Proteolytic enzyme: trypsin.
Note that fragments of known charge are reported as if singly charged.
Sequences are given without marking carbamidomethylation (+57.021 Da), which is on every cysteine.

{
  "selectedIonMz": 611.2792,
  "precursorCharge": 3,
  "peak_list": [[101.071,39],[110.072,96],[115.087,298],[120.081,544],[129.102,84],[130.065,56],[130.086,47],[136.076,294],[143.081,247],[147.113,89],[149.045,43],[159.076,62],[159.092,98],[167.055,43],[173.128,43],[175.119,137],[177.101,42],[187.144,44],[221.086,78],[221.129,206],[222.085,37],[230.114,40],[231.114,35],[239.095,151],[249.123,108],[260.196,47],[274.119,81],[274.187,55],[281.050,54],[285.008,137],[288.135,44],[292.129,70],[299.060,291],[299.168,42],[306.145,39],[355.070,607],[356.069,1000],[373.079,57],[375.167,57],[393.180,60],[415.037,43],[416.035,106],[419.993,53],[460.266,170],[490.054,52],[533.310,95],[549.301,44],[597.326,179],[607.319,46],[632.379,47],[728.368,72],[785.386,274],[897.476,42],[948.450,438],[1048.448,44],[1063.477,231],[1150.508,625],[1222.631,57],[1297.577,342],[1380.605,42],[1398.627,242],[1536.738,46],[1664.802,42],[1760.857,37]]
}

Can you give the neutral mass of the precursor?
The value is 1830.816 Da, the product of (m/z − 1.00728) and 3.

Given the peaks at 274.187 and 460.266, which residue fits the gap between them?
The separation is 186.079, consistent with tryptophan (W) at residue mass 186.079.

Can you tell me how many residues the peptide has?
The peptide has 16 residues.

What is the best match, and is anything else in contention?
1) AASGFTFSDYGMHWVR, 0.99

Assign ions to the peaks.
H immonium = 110.072; a2+ = 115.087; F immonium = 120.081; Y immonium = 136.076; b2+ = 143.081; internal AS = 159.076; W immonium = 159.092; y1+ = 175.119; internal FT-CO = 221.129; b3+ = 230.114; internal FT-H2O = 231.114; internal FT = 249.123; internal SGF-H2O = 274.119; y2+ = 274.187; internal GFT-H2O = 288.135; internal SGF = 292.129; y4++ = 299.168; internal GFT = 306.145; internal SGFT = 393.180; y3+ = 460.266; y4+ = 597.326; y5+ = 728.368; y6+ = 785.386; y7+ = 948.450; y8+ = 1063.477; y9+ = 1150.508; y10+ = 1297.577; y11-H2O+ = 1380.605; y11+ = 1398.627